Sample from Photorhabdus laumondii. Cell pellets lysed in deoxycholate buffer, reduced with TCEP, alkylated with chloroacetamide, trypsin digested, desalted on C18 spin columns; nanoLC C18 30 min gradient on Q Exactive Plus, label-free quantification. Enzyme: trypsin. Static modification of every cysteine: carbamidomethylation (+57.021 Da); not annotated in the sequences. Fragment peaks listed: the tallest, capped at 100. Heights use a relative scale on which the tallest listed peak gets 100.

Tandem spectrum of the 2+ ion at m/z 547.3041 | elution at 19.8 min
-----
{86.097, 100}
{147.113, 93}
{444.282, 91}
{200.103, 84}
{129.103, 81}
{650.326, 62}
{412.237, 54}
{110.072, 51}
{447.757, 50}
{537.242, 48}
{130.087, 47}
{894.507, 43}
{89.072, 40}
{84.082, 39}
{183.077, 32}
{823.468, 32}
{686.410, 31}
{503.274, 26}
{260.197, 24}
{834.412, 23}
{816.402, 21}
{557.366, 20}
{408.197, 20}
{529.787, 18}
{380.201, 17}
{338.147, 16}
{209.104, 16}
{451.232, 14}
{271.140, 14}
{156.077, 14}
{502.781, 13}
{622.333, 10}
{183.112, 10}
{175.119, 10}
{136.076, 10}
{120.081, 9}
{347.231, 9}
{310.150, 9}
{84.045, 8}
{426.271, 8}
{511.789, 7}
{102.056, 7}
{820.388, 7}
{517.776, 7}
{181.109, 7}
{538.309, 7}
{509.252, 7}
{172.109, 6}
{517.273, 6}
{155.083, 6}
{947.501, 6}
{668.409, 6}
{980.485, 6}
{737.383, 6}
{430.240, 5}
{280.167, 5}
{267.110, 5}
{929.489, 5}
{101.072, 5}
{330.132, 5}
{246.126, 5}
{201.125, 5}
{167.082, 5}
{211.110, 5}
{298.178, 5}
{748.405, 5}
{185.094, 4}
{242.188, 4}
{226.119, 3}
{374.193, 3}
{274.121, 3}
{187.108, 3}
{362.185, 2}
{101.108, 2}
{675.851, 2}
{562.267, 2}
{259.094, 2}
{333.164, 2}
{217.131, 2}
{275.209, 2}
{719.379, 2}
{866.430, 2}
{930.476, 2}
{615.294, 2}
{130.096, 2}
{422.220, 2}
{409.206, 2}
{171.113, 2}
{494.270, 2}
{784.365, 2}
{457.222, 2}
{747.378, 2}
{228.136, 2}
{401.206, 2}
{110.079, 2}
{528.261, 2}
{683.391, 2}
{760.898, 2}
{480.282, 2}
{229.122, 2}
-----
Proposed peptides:
1. AQAHEIPSLK | 99%
Formula: C48H80N14O15 | Calculated monoisotopic mass: 1092.5928 Da | Error: +0.8 ppm | Intensity explained: 85% | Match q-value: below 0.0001 | Protein: 3,4-dihydroxyphenylacetate 2,3-dioxygenase (hpaD, A0A6L9JIJ2) | Species: Photorhabdus laumondii | Precursor neutral mass: 1092.594 Da | Order not shown by the fragments: none
Marked peaks: y1 +K (147.113), y2 +L (260.197), y3 +S (347.231), y4 +P (444.282), y5 +I (557.366), y6 +E (686.410), y7 +H (823.468), y7++ (412.237), y8 +A (894.507), y8++ (447.757), y9++ +Q (511.789), b2 +AQ (200.103), b3 +A (271.140), b4 +H (408.197), b5 +E (537.242), b6 +I (650.326), b7 +P (747.378), b7++ (374.193), b8 +S (834.412), b9 +L (947.501), y1-H2O (129.103), y1-NH3 (130.087), y2-H2O (242.188), y4-H2O (426.271), y9-H2O++ (502.781), y9-NH3++ (503.274), b2-NH3 (183.077), b8-H2O (816.402), b9-H2O (929.489), b9-NH3 (930.476), a2 (172.109), a4 (380.201), a5 (509.252), a6 (622.333), a7 (719.379), int PS-H2O (167.082), int AH-CO (181.109), int SL-H2O (183.112), int PS (185.094), int SL (201.125), int AH (209.104), int HE (267.110), int IPS-H2O (280.167), int IPS (298.178), int AHE (338.147), int AHEI (451.232), imm(E-H2O) (84.045), imm(K-NH3) (84.082), imm(L/I) (86.097), imm(Q) (101.072), imm(K) (101.108), imm(E) (102.056), imm(H) (110.072), b4 M+1 (409.206)